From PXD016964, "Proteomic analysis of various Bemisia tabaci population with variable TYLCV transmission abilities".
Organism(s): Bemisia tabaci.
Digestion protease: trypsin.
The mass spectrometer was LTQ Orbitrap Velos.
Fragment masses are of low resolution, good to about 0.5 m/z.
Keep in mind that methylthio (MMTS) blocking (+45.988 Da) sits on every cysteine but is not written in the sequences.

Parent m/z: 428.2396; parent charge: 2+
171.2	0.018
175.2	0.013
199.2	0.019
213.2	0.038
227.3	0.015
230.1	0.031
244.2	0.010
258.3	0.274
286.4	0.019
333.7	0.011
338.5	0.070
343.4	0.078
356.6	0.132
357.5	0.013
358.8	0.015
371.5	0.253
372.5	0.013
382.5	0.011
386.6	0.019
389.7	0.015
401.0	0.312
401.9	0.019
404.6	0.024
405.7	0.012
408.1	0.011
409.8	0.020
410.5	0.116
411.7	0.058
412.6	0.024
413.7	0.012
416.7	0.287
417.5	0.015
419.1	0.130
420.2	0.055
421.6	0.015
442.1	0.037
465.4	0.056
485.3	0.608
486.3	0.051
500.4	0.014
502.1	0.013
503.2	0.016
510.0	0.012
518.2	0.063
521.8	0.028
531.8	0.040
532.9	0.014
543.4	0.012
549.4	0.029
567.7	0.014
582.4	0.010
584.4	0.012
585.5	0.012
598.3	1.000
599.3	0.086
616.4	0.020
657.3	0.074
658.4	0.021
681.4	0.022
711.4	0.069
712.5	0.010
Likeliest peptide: SGIIFYR (prob. 99%)
Modifications: none
Elemental formula: C41H62N10O10
Precursor mass error: -0.5 ppm
Backbone bonds with an ion: 5 of 6
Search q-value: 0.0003
From protein: Serine hydroxymethyltransferase (BEMITA_LOCUS4383, A0A9P0A686)
Organism: Bemisia tabaci
Stretches of unproven order: S1-G2
Labelled peaks:
171.2	0.018 [?]
175.2	0.013 [?]
199.2	0.019 [?]
213.2	0.038 [?]
227.3	0.015 [?]
230.1	0.031 [a3]
244.2	0.010 [?]
258.3	0.274 [b3]
286.4	0.019 [?]
333.7	0.011 [?]
338.5	0.070 [?]
343.4	0.078 [?]
356.6	0.132 [y5 2+]
357.5	0.013 [?]
358.8	0.015 [?]
371.5	0.253 [b4]
372.5	0.013 [b4 iso1]
382.5	0.011 [?]
386.6	0.019 [?]
389.7	0.015 [?]
401.0	0.312 [?]
401.9	0.019 [?]
404.6	0.024 [?]
405.7	0.012 [?]
408.1	0.011 [?]
409.8	0.020 [?]
410.5	0.116 [?]
411.7	0.058 [?]
412.6	0.024 [?]
413.7	0.012 [?]
416.7	0.287 [?]
417.5	0.015 [?]
419.1	0.130 [p-H2O 2+]
420.2	0.055 [?]
421.6	0.015 [?]
442.1	0.037 [?]
465.4	0.056 [?]
485.3	0.608 [y3]
486.3	0.051 [y3 iso1]
500.4	0.014 [?]
502.1	0.013 [?]
503.2	0.016 [?]
510.0	0.012 [?]
518.2	0.063 [b5]
521.8	0.028 [?]
531.8	0.040 [?]
532.9	0.014 [?]
543.4	0.012 [?]
549.4	0.029 [?]
567.7	0.014 [?]
582.4	0.010 [?]
584.4	0.012 [?]
585.5	0.012 [?]
598.3	1.000 [y4]
599.3	0.086 [y4 iso1]
616.4	0.020 [?]
657.3	0.074 [?]
658.4	0.021 [?]
681.4	0.022 [b6]
711.4	0.069 [y5]
712.5	0.010 [y5 iso1]